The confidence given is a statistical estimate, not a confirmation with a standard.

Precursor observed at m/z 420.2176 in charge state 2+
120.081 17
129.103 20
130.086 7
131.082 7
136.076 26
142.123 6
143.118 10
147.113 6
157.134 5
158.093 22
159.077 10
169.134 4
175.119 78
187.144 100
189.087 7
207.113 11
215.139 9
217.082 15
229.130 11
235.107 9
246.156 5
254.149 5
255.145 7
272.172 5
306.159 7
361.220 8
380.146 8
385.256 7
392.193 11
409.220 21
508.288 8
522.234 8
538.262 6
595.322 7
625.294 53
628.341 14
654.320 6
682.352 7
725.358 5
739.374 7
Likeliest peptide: TLSEYAR
How sure: 99%
Other possibilities: none
Chemical formula: C36H58N10O13
Intensity explained: 67%
Bonds covered: 5 of 6
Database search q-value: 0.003
Order not shown by the fragments: T1-L2
Fragment annotation: 136.076 -> immonium Y; 158.093 -> y1-NH3; 175.119 -> y1; 187.144 -> a2; 189.087 -> internal-SE-CO; 207.113 -> internal-YA-CO; 215.139 -> b2; 217.082 -> internal-SE; 229.130 -> y2-NH3; 235.107 -> internal-YA; 246.156 -> y2; 380.146 -> internal-SEY; 392.193 -> y3-NH3; 409.220 -> y3; 538.262 -> y4; 625.294 -> y5

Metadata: Organism: Homo sapiens. Sample conditions: strain: HEK293T; material: cells; genotype: overexpression of SFB-tagged ASF1A; treatment: bait: SFB-ASF1A; extract: tandem affinity purification. Digestion: trypsin. The instrument was Q Exactive HF, and the fragmentation method was HCD.